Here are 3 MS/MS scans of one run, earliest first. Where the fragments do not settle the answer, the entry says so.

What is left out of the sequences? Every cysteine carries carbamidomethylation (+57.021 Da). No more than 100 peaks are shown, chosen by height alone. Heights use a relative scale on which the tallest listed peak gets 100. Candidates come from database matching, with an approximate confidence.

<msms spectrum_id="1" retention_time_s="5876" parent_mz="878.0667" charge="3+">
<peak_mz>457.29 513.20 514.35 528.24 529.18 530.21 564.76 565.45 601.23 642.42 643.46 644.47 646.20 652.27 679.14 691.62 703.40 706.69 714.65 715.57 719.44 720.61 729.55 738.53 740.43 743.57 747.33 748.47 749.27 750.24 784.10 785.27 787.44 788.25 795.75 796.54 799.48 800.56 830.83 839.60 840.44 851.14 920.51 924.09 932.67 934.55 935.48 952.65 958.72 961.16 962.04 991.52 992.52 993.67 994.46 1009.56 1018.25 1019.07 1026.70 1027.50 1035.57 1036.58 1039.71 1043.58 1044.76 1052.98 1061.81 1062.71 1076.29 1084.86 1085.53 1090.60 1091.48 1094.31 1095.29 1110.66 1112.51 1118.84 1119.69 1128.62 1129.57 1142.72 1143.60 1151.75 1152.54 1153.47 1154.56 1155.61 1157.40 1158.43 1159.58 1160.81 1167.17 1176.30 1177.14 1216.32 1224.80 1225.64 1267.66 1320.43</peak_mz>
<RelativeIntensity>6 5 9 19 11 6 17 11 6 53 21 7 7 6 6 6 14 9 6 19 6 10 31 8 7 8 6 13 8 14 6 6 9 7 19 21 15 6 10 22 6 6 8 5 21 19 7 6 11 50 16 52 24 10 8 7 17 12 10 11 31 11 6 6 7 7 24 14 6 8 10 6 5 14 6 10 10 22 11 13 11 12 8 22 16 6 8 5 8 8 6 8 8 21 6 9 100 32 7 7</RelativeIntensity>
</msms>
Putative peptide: AIPNNSN[+0.9840]GWSGQNYHGWTNATVDK 80% / AIPNN[+0.9840]SNGWSGQNYHGWTNATVDK 5%
The fragments leave the site open.
Precursor neutral mass: 2631.178 Da
Ion assignments for the first candidate:
- y12++, 703.40
- y7, 748.47
- y14++, 795.75
- y15++, 839.60
- y16++, 932.67
- y8, 934.55
- y8 M+1, 935.48
- y17++, 961.16
- y9, 991.52
- y9 M+1, 992.52
- y20++, 1118.84
- y10, 1128.62
- y10 M+1, 1129.57
- y21++, 1176.30
- y22++, 1224.80

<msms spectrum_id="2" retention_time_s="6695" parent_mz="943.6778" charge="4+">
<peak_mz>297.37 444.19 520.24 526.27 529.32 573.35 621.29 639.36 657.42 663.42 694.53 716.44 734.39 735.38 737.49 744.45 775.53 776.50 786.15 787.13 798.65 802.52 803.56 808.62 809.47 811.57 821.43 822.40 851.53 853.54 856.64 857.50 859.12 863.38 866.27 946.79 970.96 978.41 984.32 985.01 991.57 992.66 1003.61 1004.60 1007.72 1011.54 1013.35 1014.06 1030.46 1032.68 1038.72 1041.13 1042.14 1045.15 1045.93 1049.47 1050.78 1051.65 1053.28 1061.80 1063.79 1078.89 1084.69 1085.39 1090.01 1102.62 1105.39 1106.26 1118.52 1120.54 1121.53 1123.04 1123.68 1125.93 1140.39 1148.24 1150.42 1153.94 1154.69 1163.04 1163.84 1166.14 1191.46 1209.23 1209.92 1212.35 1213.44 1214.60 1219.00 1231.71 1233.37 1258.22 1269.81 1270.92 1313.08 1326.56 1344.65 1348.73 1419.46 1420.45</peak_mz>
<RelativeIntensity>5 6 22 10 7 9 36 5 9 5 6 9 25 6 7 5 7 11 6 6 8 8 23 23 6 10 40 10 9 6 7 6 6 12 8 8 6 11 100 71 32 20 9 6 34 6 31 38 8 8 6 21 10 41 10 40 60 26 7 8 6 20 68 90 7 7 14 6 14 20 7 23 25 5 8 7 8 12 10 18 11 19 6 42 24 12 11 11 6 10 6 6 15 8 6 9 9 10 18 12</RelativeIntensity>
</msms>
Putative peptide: GRDEAQPMGDDAHSAM[+15.9949]PAQVQDVDLADISLTDEEK as its M+1 isotope 30% / GRDEAQPMGDDAHSAM[+15.9949]PAQVQ[+0.9840]DVDLADISLTDEEK 30% / GRDEAQPMGDDAHSAM[+15.9949]PAQ[+0.9840]VQDVDLADISLTDEEK 15% / GRDEAQPM[+15.9949]GDDAHSAMPAQ[+0.9840]VQDVDLADISLTDEEK 10%
Precursor neutral mass: 3770.682 Da (M+1 peak)
Ion assignments for the first candidate:
- y4, 520.24
- y5, 621.29
- b6-H2O, 639.36
- b6, 657.42
- y6-H2O, 716.44
- y6, 734.39
- y6 M+1, 735.38
- b23+++, 808.62
- y7, 821.43
- y7 M+1, 822.40
- b28+++, 984.32
- b19++, 991.57
- b29+++, 1013.35
- b20++, 1041.13
- y9, 1049.47
- b30+++, 1050.78
- b31+++, 1084.69
- y10-H2O, 1102.62
- y31+++ or b21++, 1105.39
- y10, 1120.54
- y10 M+1, 1121.53
- b32+++, 1123.04
- b33+++, 1166.14
- b34+++, 1209.23
- b23++, 1212.35
- b24++, 1269.81
- b25++, 1326.56
- y12, 1348.73
- b27++, 1419.46

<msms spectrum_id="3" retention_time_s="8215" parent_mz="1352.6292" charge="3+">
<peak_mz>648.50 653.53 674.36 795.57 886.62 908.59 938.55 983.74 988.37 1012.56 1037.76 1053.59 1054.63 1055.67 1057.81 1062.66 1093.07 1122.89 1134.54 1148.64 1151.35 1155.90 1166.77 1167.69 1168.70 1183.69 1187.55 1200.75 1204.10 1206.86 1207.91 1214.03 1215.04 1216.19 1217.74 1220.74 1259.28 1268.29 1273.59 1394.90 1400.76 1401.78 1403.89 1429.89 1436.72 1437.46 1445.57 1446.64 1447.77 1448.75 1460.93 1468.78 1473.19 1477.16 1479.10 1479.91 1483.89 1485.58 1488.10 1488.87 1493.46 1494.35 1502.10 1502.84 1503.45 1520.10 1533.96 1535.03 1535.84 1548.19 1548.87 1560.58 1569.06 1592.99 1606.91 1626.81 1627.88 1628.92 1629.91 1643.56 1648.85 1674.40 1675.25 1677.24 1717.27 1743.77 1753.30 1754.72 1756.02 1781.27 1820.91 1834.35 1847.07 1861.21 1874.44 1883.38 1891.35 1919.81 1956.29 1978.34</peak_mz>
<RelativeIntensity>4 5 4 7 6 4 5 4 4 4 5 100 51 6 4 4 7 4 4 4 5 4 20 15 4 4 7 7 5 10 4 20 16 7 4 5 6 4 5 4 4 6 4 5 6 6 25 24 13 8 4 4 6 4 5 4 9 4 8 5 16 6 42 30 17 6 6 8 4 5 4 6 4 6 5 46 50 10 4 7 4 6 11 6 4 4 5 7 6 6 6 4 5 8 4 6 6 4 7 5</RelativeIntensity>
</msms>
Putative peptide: ELFPHNAVEYFVSYYDYYQPEAYIPSTDTYIEK as its M+1 isotope 50% / ELFPHN[+0.9840]AVEYFVSYYDYYQPEAYIPSTDTYIEK 10% / ELFPHNAVEYFVSYYDYYQ[+0.9840]PEAYIPSTDTYIEK 5%
Precursor neutral mass: 4054.866 Da (M+1 peak)
Ion assignments for the first candidate:
- y5, 653.53
- b8, 908.59
- y9, 1053.59
- y9 M+1, 1054.63
- y10-H2O, 1148.64
- y10, 1166.77
- y10 M+1, 1167.69
- b10, 1200.75
- y12, 1400.76
- b23++, 1445.57
- b24++, 1502.10
- y14, 1626.81
- y14 M+1, 1627.88

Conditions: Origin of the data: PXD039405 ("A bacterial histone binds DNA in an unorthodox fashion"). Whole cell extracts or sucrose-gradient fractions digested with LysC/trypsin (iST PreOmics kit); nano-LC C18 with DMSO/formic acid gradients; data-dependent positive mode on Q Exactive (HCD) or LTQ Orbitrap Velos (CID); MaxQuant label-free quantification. Sample details: organism: Bdellovibrio bacteriovorus; material: cells; extract: sucrose gradient top fraction (soluble cytosolic proteins); method: LTQ Orbitrap Velos, CID, 120 min stepped gradient. Digested with trypsin. Peptides were fragmented with CID. The fragment scans are low resolution (about ±0.5 m/z).